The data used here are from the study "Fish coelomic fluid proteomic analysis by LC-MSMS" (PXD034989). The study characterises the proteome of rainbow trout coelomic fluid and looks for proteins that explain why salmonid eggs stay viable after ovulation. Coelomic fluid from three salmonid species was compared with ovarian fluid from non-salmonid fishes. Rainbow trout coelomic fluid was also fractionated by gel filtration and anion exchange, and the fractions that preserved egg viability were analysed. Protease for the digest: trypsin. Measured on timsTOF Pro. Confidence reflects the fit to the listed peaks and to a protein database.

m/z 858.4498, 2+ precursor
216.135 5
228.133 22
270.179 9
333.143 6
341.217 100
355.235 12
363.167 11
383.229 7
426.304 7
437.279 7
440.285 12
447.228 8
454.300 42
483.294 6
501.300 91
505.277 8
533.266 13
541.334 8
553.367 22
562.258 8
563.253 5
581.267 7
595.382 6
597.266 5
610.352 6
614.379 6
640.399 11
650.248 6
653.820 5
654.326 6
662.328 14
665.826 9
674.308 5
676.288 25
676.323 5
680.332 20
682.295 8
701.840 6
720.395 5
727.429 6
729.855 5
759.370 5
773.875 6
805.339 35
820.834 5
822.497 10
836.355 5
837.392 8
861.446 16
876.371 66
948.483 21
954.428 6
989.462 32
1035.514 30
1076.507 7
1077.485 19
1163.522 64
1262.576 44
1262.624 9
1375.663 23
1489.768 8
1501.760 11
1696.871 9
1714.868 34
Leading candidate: VQLIVSSIAENDNWK
ID confidence: 0.99
Modifications: none
Elemental formula: C76H122N20O25
Monoisotopic mass: 1714.8890 Da
Cleavages seen: 10 of 14
Precursor neutral mass: 1714.885 Da
Order taken from the database: V1-Q2, E10-N11, N13-K15
Annotation: 341.217 = b3, 876.371 = y7, 1163.522 = y10, 1262.576 = y11, 454.300 = b4, 805.339 = y6, 989.462 = y8, 1375.663 = y12, 553.367 = b5, 228.133 = b2, 640.399 = b6, 822.497 = b8-H2O, 562.258 = y4, 447.228 = y3, 426.304 = a4, 437.279 = b4-NH3, 1076.507 = y9, 727.429 = b7
Looks chimeric with: AVSQFFSSSC[Carbamidomethyl]IPGISK [z=2] - 501.300 = y5, 533.266 = b5, 614.379 = y6, 680.332 = b6, 861.446 = y8, 1035.514 = y10